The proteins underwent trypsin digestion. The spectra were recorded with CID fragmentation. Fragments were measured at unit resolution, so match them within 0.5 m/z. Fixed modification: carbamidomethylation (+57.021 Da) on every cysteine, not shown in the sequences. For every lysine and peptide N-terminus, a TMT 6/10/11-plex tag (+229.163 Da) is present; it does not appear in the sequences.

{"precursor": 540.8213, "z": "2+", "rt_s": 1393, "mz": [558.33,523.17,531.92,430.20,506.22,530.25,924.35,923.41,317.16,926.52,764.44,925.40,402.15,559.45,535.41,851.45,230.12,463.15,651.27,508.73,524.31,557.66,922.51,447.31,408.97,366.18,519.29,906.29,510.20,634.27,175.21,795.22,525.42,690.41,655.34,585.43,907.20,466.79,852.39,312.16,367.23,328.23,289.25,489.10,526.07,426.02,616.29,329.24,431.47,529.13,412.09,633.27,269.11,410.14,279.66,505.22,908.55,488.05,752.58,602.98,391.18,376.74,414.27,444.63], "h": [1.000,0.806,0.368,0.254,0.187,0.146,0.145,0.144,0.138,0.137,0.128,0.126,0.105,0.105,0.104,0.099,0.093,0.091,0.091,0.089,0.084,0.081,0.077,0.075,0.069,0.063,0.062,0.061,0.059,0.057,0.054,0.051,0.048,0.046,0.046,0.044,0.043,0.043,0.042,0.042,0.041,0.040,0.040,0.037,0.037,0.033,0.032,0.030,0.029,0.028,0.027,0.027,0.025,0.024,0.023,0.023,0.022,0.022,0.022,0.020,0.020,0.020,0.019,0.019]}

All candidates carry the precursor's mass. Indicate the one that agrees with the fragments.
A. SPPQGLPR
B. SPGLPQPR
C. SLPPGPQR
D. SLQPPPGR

Selected: D, SLQPPPGR. Per candidate, the matched b and y ions number 5 for A, 5 for B, 6 for C and 12 for D.

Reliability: very high
Identified fragments: 175.21 y1; 523.17 y5; 651.27 y6; 764.44 y7; 317.16 b1; 430.20 b2; 558.33 b3; 655.34 b4; 312.16 y3-NH3; 505.22 y5-H2O; 506.22 y5-NH3; 633.27 y6-H2O; 634.27 y6-NH3; 289.25 a1; 402.15 a2; 530.25 a3; 531.92 p-H2O(2+); 524.31 y5 13C; 559.45 b3 13C